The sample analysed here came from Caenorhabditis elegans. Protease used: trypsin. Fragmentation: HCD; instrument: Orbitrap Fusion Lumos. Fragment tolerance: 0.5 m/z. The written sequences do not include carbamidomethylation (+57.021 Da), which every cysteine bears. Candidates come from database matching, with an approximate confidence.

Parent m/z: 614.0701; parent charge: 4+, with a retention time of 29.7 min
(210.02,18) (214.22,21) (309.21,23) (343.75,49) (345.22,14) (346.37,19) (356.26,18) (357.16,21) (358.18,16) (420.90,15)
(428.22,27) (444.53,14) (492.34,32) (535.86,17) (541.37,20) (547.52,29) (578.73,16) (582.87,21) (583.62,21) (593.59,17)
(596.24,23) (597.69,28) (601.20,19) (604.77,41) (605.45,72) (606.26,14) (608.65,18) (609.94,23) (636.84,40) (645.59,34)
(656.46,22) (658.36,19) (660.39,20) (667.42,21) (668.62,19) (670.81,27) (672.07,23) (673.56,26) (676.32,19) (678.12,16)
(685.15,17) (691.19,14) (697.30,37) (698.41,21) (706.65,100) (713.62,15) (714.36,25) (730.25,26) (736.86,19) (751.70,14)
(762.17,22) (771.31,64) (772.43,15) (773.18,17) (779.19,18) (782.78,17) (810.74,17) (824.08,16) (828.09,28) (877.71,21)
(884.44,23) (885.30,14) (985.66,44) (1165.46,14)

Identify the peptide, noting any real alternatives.
KHINPTGETDAPPNFQTLFGIR (prob. 0.99)

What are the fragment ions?
345.22 [y3] | 346.37 [b6++] | 492.34 [y4] | 547.52 [b10++] | 582.87 [b11++] | 605.45 [y5] | 606.26 [y5 iso1] | 609.94 [precursor-H2O++++] | 645.59 [y11++] | 706.65 [y6] | 736.86 [b14++] | 810.74 [b15++] | 877.71 [b8]

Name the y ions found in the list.
y3, y4, y5, y6 and y11.

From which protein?
Nematode cuticle collagen N-terminal domain-containing protein (col-140, Q19813), residues 58 to 79.

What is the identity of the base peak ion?
The signal at m/z 706.65 corresponds to y6, namely the last 6 residues (TLFGIR), charge 1+.